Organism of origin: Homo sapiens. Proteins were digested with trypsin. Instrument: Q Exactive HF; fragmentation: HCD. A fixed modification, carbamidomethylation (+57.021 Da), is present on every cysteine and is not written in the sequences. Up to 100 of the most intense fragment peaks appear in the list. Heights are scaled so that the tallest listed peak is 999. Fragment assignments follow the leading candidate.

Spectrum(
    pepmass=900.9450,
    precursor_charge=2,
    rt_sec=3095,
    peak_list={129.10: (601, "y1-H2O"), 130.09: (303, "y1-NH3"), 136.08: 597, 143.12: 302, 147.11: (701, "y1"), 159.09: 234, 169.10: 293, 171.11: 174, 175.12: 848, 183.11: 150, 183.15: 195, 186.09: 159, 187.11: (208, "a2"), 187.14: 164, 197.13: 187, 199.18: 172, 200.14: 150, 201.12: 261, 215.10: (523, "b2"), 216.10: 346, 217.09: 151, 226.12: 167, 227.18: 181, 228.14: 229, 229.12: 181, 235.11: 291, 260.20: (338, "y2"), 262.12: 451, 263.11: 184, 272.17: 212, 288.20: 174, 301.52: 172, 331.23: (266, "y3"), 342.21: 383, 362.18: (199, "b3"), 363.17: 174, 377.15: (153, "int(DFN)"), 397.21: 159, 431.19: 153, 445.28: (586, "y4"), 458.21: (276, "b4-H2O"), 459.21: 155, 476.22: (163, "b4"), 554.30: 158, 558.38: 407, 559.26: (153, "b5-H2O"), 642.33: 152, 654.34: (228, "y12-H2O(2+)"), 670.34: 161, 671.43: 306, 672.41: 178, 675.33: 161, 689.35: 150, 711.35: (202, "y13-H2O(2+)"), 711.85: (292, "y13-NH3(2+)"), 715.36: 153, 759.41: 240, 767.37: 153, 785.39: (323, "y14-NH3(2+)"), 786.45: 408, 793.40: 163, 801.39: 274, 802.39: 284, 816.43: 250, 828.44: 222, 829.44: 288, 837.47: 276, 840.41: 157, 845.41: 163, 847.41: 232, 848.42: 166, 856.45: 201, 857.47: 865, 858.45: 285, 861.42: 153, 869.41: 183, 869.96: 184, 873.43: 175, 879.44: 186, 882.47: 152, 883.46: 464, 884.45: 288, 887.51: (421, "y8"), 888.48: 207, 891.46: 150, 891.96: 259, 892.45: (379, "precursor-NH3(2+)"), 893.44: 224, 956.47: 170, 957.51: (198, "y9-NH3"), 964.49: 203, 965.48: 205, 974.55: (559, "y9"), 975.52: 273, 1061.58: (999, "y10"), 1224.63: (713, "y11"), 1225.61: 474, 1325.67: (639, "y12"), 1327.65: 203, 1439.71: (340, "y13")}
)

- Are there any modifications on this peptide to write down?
  Yes, this peptide has dioxidation on M6.

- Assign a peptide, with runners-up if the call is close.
  VDFNTM[Dioxidation]SSTDLLNALK
Match confidence: 90%
Other candidates: none close

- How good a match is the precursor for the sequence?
  Error +7.9 ppm vs. calculated m/z 900.9378.